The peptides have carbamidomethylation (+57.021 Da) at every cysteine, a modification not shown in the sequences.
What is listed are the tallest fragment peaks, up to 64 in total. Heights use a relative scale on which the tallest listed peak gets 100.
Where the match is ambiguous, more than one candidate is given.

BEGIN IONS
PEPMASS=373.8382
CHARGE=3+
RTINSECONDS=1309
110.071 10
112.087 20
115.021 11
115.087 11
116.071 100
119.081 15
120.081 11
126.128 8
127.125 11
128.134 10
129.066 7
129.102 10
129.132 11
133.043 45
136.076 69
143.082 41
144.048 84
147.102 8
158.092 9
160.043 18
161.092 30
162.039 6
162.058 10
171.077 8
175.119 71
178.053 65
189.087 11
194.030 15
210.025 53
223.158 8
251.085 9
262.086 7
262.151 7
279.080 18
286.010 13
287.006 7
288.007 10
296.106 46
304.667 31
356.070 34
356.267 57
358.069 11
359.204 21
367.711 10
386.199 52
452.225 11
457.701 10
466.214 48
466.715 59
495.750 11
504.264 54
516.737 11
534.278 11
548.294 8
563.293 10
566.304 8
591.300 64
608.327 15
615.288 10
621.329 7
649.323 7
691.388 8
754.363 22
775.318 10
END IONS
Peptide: STCYGGYRR (0.99)
PTMs: only the fixed ones
Molecular formula: C46H70N16O15S
Calculated mass: 1118.4927 Da
Precursor mass error: +0.0 ppm
Bond coverage: 5 of 8
From protein: Fibrillin-1 (Fbn1, Q61554)
Residues the ladder does not order: G5-R8
Assigned peaks:
112.087 → Imm-R-NH3
133.043 → Imm-C(cam)
136.076 → Imm-Y
158.092 → y1-NH3
161.092 → a2
171.077 → b2-H2O
175.119 → y1
189.087 → b2
304.667 → y5++
386.199 → y6++
457.701 → y7-NH3++
466.214 → y7++
516.737 → y8++
534.278 → y4-NH3
591.300 → y5-NH3
608.327 → y5
754.363 → y6-NH3

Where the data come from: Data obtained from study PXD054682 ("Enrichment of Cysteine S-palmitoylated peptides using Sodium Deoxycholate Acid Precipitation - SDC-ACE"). The study covers Acyrthosiphon pisum and Mus musculus. Sample details: material: tissue membrane protein fraction (pooled TMT mix of six tissues); tmt channels: kidney, heart, brain, liver, brown adipose tissue, white adipose tissue (2 replicates each), tissue mixture; extract: SDC-ACE enriched de-palmitoylated peptides; method: TMTpro labelling, high pH RP fractionation, Orbitrap Exploris 480, HCD; fraction: high pH fraction 03. Protease used: trypsin. Peptide fragmentation: HCD.